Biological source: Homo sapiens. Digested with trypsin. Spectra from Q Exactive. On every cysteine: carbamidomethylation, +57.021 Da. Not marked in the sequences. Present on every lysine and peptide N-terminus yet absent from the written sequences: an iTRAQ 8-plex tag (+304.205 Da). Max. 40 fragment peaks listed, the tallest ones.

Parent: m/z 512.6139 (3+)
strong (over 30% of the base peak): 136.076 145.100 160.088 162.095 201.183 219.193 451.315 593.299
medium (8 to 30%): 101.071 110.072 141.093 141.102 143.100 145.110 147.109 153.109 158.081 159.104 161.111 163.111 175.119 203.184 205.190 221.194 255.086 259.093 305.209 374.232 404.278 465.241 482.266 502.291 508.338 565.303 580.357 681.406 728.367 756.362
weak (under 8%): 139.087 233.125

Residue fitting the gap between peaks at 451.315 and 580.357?
The residue mass of glutamate (E) is 129.043, which matches the gap of 129.042.

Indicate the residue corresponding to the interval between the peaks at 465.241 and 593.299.
The distance between the peaks is 128.058, which fits the residue mass of glutamine (Q), 128.059.

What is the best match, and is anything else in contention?
CQYVTEK
Estimated probability: 0.99

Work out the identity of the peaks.
101.071: imm(Q)
136.076: imm(Y)
305.209: whole tag
451.315: y1+
465.241: b1+
565.303: a2+
580.357: y2+
593.299: b2+
681.406: y3+
728.367: a3+
756.362: b3+